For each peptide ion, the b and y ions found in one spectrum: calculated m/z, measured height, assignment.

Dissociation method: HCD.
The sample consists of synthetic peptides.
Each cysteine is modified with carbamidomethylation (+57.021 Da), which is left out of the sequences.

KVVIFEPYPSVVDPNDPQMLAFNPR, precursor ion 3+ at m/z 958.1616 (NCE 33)
175.119 [117] (y1)
272.172 [292] (y2)
327.239 [59] (b3)
386.215 [238] (y3)
440.323 [82] (b4)
533.283 [290] (y4)
537.282 [163] (y9 2+)
587.392 [80] (b5)
604.320 [439] (y5)
700.343 [219] (y12 2+)
716.434 [330] (b6)
717.404 [424] (y6)
813.487 [37] (b7)
848.445 [313] (y7)
976.550 [376] (b8)
1073.556 [999] (y9)
1160.635 [83] (b10)
1188.583 [114] (y10)
1259.703 [122] (b11)
1302.626 [82] (y11)
1358.772 [76] (b12)
1399.679 [360] (y12)
1473.799 [185] (b13)
1514.706 [116] (y13)

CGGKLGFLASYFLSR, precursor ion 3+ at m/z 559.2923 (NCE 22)
175.119 [144] (y1)
262.151 [88] (y2)
343.187 [131] (y5 2+)
375.235 [336] (y3)
386.703 [93] (y6 2+)
417.221 [410] (b8 2+)
422.222 [98] (y7 2+)
452.739 [690] (b9 2+)
496.255 [601] (b10 2+)
522.303 [927] (y4)
651.321 [117] (b12 2+)
685.367 [498] (y5)
720.350 [157] (b7)
772.399 [999] (y6)
833.434 [382] (b8)
843.436 [707] (y7)
904.471 [107] (b9)
991.503 [94] (b10)

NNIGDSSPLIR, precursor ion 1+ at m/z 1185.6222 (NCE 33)
175.119 [364] (y1)
229.093 [137] (b2)
288.203 [37] (y2)
342.177 [69] (b3)
399.199 [14] (b4)
401.287 [13] (y3)
498.340 [192] (y4)
514.226 [21] (b5)
585.372 [69] (y5)
601.258 [21] (b6)
672.404 [999] (y6)
688.290 [14] (b7)
787.431 [33] (y7)
844.452 [22] (y8)
898.427 [13] (b9)
957.536 [42] (y9)
1011.511 [14] (b10)

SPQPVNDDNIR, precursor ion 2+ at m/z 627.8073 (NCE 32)
175.119 [38] (y1)
185.092 [83] (b2)
288.203 [14] (y2)
313.151 [72] (b3)
402.246 [83] (y3)
410.203 [8] (b4)
423.209 [6] (y7 2+)
471.736 [102] (y8 2+)
509.272 [8] (b5)
517.273 [80] (y4)
535.765 [14] (y9 2+)
584.291 [24] (y10 2+)
623.315 [2] (b6)
632.300 [52] (y5)
738.342 [2] (b7)
746.343 [164] (y6)
845.411 [82] (y7)
853.369 [2] (b8)
942.464 [999] (y8)
967.412 [2] (b9)
1070.522 [69] (y9)
1080.496 [3] (b10)
1167.575 [2] (y10)

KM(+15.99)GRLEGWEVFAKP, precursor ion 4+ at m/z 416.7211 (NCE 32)
116.071 [312] (y1)
231.639 [217] (y4 2+)
244.166 [414] (y2)
281.173 [36] (y5 2+)
315.203 [328] (y3)
325.501 [23] (b8 3+)
366.197 [86] (b6 2+)
394.708 [124] (b7 2+)
462.271 [687] (y4)
487.747 [665] (b8 2+)
489.260 [53] (b4)
552.269 [999] (b9 2+)
561.340 [96] (y5)
601.803 [42] (b10 2+)
731.387 [64] (b6)
788.408 [60] (b7)
974.488 [97] (b8)
1103.530 [46] (b9)

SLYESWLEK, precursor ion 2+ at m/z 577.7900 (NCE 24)
147.113 [43] (y1)
201.123 [397] (b2)
276.155 [47] (y2)
364.187 [50] (b3)
389.239 [18] (y3)
477.732 [238] (y7 2+)
493.229 [15] (b4)
534.274 [36] (y8 2+)
575.319 [42] (y4)
662.351 [178] (y5)
791.393 [302] (y6)
954.457 [999] (y7)

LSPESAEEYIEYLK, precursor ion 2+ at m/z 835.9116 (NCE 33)
147.113 [253] (y1)
201.123 [148] (b2)
260.197 [228] (y2)
423.260 [334] (y3)
427.219 [20] (b4)
552.303 [338] (y4)
585.288 [13] (b6)
665.387 [191] (y5)
687.327 [8] (y11 2+)
735.854 [999] (y12 2+)
828.450 [254] (y6)
843.373 [12] (b8)
957.493 [262] (y7)
1006.436 [17] (b9)
1086.535 [324] (y8)
1157.573 [251] (y9)
1244.604 [799] (y10)
1373.647 [297] (y11)
1470.700 [162] (y12)
1557.732 [22] (y13)

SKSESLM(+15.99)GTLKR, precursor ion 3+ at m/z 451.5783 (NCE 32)
175.119 [353] (y1)
208.653 [17] (y3 2+)
216.134 [410] (b2)
259.176 [34] (y4 2+)
260.124 [6] (b5 2+)
287.687 [66] (y5 2+)
303.166 [71] (b3)
303.214 [145] (y2)
316.666 [7] (b6 2+)
361.205 [227] (y6 2+)
390.184 [13] (b7 2+)
416.298 [226] (y3)
417.747 [141] (y7 2+)
461.263 [355] (y8 2+)
517.346 [136] (y4)
519.241 [99] (b5)
525.784 [100] (y9 2+)
569.300 [668] (y10 2+)
574.367 [999] (y5)
632.325 [136] (b6)
633.348 [43] (y11 2+)
721.403 [322] (y6)
779.360 [4] (b7)
834.487 [66] (y7)
921.519 [141] (y8)
1050.561 [6] (y9)

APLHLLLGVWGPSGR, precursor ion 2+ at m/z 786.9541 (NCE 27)
169.097 [124] (b2)
175.119 [70] (y1)
282.181 [26] (b3)
416.225 [111] (y4)
419.240 [364] (b4)
473.247 [294] (y5)
532.324 [496] (b5)
645.408 [483] (b6)
646.367 [821] (y12 2+)
659.326 [408] (y6)
702.909 [119] (y13 2+)
751.436 [185] (y14 2+)
815.416 [999] (y8)
914.582 [260] (b9)
928.500 [689] (y9)
1041.584 [927] (y10)
1100.661 [122] (b10)
1154.668 [659] (y11)
1157.683 [60] (b11)
1291.727 [186] (y12)
1404.811 [130] (y13)

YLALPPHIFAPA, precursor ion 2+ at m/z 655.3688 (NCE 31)
187.108 [530] (y2)
258.145 [59] (y3)
277.155 [819] (b2)
348.192 [736] (b3)
558.329 [42] (b5)
655.356 [117] (y6)
752.409 [38] (y7)
792.440 [47] (b7)
849.462 [999] (y8)
962.546 [74] (y9)
1033.583 [128] (y10)
1052.593 [61] (b9)
1123.630 [123] (b10)

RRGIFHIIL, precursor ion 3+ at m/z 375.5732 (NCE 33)
132.102 [32] (y1)
157.108 [3] (b2 2+)
185.619 [5] (b3 2+)
242.161 [8] (b4 2+)
245.186 [31] (y2)
313.210 [2] (b2)
315.695 [89] (b5 2+)
370.231 [680] (b3)
384.225 [999] (b6 2+)
440.767 [69] (b7 2+)
483.315 [16] (b4)
630.383 [104] (b5)
767.442 [67] (b6)

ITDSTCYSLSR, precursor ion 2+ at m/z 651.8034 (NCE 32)
175.119 [96] (y1)
215.139 [293] (b2)
262.151 [113] (y2)
330.166 [65] (b3)
375.235 [71] (y3)
393.184 [30] (y6 2+)
417.198 [25] (b4)
443.708 [16] (y7 2+)
462.267 [238] (y4)
487.224 [9] (y8 2+)
518.246 [5] (b5)
595.261 [15] (y10 2+)
625.330 [309] (y5)
785.361 [454] (y6)
886.409 [330] (y7)
973.441 [499] (y8)
1088.468 [999] (y9)
1189.515 [516] (y10)

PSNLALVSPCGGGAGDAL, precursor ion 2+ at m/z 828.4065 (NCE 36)
132.102 [101] (y1)
185.092 [108] (b2)
203.139 [143] (y2)
299.135 [839] (b3)
412.219 [804] (b4)
483.256 [962] (b5)
596.340 [999] (b6)
617.289 [88] (y8)
695.409 [257] (b7)
874.372 [641] (y10)
961.404 [370] (y11)